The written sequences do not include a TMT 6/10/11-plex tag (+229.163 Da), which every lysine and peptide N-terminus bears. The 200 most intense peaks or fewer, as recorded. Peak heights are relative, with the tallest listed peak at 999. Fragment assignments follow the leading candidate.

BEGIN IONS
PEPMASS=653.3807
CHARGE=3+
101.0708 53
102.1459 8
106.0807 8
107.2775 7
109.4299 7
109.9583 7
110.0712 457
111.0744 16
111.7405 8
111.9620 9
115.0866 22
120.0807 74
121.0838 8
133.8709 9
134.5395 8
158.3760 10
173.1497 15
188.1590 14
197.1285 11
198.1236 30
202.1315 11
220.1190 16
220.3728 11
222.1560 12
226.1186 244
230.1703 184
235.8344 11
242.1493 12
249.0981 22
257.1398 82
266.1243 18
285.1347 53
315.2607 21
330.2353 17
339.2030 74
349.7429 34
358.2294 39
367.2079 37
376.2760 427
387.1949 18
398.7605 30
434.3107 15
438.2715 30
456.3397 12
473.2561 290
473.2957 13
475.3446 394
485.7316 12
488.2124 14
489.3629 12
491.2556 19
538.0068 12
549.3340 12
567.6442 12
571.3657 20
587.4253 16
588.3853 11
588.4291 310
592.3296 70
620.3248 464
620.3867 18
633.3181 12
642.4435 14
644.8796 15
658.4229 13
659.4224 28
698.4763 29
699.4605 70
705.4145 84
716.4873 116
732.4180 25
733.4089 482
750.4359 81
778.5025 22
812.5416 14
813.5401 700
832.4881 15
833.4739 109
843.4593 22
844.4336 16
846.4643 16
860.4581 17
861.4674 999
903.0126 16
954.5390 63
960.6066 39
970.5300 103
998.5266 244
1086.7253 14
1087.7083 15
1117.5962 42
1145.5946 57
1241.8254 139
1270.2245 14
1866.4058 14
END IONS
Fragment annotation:
101.07: Imm-Q
110.07: Imm-H
111.07: Imm-H 13C
120.08: Imm-F
121.08: Imm-F 13C
198.12: int. PQ-CO
226.12: int. PQ
230.17: intact tag
242.15: int. IQ
257.14: int. HF-CO
266.12: int. QH
285.13: int. HF
330.24: a1
339.20: int. PQI
358.23: b1
376.28: y1
398.76: y5-NH3(2+)
438.27: int. PQIV
473.26: b2
475.34: y2
491.26: b6-NH3(2+)
549.33: y7(2+)
588.43: y3
592.33: a3
620.32: b3
698.48: y4-H2O
699.46: y4-NH3
705.41: a4
716.49: y4
733.41: b4
813.54: y5
833.47: a5
843.46: b5-H2O
844.43: b5-NH3
861.47: b5
960.61: y6
970.53: a6
998.53: b6
1117.60: a7
1145.59: b7
Match: QDFIQHFPQIVK 99%
Formula: C87[13C]8H146N20[15N]2O22; Theoretical neutral mass: 1957.1191 Da; Share of listed intensity explained: 86%; Cleavages seen: 11 of 11; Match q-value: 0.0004; Protein match: Farnesyl pyrophosphate synthase (FDPS, A0A8C0PL88); Neutral mass: 1957.120 Da

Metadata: Derived from Canis lupus familiaris. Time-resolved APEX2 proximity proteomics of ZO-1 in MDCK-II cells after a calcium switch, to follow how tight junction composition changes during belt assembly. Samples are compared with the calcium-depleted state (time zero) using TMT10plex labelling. Digestion was done with trypsin. Measurements were performed with Orbitrap Fusion Lumos as the instrument.